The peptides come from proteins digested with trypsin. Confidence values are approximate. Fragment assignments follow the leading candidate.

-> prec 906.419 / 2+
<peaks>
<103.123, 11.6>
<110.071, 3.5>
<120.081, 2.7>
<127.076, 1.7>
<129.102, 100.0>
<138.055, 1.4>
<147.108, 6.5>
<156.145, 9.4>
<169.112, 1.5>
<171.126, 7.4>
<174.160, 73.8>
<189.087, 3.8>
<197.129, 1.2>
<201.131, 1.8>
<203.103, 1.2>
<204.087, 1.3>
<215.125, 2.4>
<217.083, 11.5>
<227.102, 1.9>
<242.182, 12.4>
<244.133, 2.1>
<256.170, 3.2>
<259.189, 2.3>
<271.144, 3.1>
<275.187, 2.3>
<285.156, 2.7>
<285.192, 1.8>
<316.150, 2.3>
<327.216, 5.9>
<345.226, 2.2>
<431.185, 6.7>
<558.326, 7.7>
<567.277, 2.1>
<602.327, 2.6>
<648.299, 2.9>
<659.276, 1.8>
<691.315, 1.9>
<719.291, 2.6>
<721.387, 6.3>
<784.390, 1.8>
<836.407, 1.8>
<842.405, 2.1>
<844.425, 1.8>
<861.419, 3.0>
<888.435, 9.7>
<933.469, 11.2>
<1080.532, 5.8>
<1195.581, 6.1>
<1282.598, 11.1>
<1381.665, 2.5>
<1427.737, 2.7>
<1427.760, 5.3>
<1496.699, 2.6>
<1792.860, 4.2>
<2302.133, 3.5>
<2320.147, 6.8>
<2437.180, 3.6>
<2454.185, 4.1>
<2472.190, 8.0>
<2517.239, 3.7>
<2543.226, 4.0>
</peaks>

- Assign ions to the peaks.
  {"y5+": 558.326, "y6+ +Y": 721.387, "y7+ +D": 836.407, "y8+ +P": 933.469, "y9+ +F": 1080.532, "y10+ +D": 1195.581, "y11+ +S": 1282.598, "y12+ +V": 1381.665, "y13+ +D": 1496.699, "b2+ +SE": 217.083, "b3+ +V": 316.150, "b4+ +D": 431.185, "y1-H2O+": 129.102, "a2+": 189.087, "Imm-F": 120.081}

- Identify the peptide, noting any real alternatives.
  - SEVDVSDFPDYPADKK (0.99)

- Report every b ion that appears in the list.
  b2, b3 and b4.

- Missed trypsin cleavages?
  Missed cleavage count: 1; located after K15.

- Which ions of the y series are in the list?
  y5, y6, y7, y8, y9, y10, y11, y12 and y13.

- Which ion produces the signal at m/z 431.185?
  The ion b4+ accounts for m/z 431.185: the first 4 residues (SEVD), charge 1+.